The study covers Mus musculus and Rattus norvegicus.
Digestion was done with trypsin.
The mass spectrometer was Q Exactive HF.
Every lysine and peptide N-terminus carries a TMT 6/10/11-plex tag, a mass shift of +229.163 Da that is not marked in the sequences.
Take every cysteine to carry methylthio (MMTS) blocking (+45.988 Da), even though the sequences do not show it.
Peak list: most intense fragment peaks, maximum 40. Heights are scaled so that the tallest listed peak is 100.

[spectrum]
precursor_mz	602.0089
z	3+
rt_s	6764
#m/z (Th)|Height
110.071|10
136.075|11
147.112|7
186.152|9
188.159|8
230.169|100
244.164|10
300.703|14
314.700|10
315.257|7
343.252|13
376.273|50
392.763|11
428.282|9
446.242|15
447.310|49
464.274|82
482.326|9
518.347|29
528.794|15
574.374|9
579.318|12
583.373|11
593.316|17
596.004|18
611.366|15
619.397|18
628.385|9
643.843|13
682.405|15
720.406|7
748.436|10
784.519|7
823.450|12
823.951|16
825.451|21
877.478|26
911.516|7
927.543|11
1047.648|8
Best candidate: LREALDEETAAK - 0.99
Modifications: only the fixed ones
Calculated mass: 1803.0144 Da
Mass error: -5.3 ppm
Matched intensity: 70%
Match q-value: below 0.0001
Residues the ladder does not order: R2-E3, A4-D6
Marked peaks: {"230.17": "cleaved tag", "314.70": "b(3) 2+", "315.26": "a(1)", "343.25": "b(1)", "376.27": "y(1)", "447.31": "y(2)", "464.27": "b(6) 2+", "482.33": "b(2)-NH3", "518.35": "y(3)", "528.79": "b(7) 2+", "593.32": "b(8) 2+", "596.00": "prec-H2O 3+", "611.37": "b(3)-NH3", "619.40": "y(4)", "643.84": "b(9) 2+", "682.41": "b(4)-NH3", "748.44": "y(5)", "877.48": "y(6)", "927.54": "b(6)"}